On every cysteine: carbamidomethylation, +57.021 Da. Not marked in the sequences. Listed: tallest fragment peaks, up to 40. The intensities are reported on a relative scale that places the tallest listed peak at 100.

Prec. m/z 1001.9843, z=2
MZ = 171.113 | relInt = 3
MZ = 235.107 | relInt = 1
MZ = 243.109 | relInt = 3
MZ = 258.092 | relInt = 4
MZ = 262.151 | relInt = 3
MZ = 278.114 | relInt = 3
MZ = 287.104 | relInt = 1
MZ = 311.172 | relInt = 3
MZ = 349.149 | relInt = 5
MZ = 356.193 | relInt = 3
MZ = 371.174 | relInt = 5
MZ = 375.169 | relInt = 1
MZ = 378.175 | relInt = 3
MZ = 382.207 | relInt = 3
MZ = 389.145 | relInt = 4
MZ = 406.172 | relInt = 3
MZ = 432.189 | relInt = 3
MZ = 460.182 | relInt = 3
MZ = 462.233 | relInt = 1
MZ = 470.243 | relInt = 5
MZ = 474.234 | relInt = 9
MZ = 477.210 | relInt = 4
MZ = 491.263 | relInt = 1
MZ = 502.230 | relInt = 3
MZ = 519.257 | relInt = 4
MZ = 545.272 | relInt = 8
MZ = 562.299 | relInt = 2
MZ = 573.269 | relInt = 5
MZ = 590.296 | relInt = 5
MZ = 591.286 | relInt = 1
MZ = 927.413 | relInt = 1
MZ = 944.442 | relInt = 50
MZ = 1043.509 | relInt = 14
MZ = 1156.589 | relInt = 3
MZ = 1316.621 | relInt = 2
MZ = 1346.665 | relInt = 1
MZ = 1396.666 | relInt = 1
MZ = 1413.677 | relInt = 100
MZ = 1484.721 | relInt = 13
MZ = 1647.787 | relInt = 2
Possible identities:
1. LGANYAPCIVPQQEAESR (99%)
Chemical formula: C85H135N25O29S | Calculated monoisotopic mass: 2001.9578 Da | Error: -1.9 ppm | Protein match: Branched-chain-amino-acid aminotransferase (BJF96_g2961, A0A2J8DJJ2) | Position in protein: 246-263 | Taxon: Verticillium dahliae | Precursor neutral mass: 2001.954 Da
Fragment matches:
262.151	y2
462.233	y4
944.442	y8
1043.509	y9
1316.621	y11
1413.677	y12
1484.721	y13
1647.787	y14
171.113	b2
356.193	b4
519.257	b5
590.296	b6
1156.589	b11
927.413	y8-NH3
1396.666	y12-NH3
502.230	b5-NH3
573.269	b6-NH3
491.263	a5
562.299	a6
235.107	internal YA
243.109	internal GAN
258.092	internal PC
278.114	internal NY
349.149	internal ANY
371.174	internal PCI
406.172	internal GANY
470.243	internal PCIV

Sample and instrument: Sampled organism(s): Verticillium dahliae JR2. Experimental condition: strain: JR2; material: mycelium; medium: potato dextrose medium; time: 72 h growth; extract: GFP-Trap affinity pull-down. Protein cleavage by trypsin. Spectra were acquired on Q Exactive HF. Fragments with a clear isotope pattern were recalculated as singly charged ions.